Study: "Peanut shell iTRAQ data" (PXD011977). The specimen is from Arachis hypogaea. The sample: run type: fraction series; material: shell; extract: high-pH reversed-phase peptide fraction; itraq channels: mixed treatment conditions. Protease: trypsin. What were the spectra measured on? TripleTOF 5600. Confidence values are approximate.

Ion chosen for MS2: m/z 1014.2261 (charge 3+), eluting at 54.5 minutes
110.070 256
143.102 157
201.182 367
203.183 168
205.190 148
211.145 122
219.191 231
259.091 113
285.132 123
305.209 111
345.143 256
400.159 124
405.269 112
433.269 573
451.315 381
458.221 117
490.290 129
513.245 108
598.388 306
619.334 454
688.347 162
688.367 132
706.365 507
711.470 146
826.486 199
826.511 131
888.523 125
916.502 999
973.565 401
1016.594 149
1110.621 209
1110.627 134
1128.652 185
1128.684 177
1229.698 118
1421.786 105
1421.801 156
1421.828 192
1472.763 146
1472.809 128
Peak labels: y1 = 451.315 | y2 = 598.388 | y3 = 711.470 | y4 = 826.486 | y5 = 973.565 | y6 = 1110.627 | y9 = 1421.801 | b1 = 433.269 | b2 = 490.290 | b3 = 619.334 | b4 = 706.365 | b6 = 916.502 | b8 = 1128.652 | b9 = 1229.698 | b11 = 1472.809 | y16-H2O²⁺ = 1110.621 | b4-H2O = 688.347 | a1 = 405.269 | internal-PL = 211.145 | internal-HF = 285.132 | internal-HFD = 400.159 | internal-LTQD = 458.221 | internal-LHFD = 513.245 | Imm-H = 110.070 | cleaved tag = 305.209
Putative peptide: (itraq8)-QGESPLVLTQDFPTLHFDIFK(itraq8)
Conf.: very strong, 99%
Could also be: none
Modified residues: an iTRAQ 8-plex tag on the N-terminus and an iTRAQ 8-plex tag on K21
Elemental formula: C128[13C]14H218N32[15N]2O39
Precursor error: +1.1 ppm
Intensity explained: 71%
Bonds covered: 15 of 20
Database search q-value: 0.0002
Protein's organism: Arachis hypogaea
Observed mass: 3039.656 Da
Order taken from the database: P5-L6, V7-L8, Q10-D11, P13-L15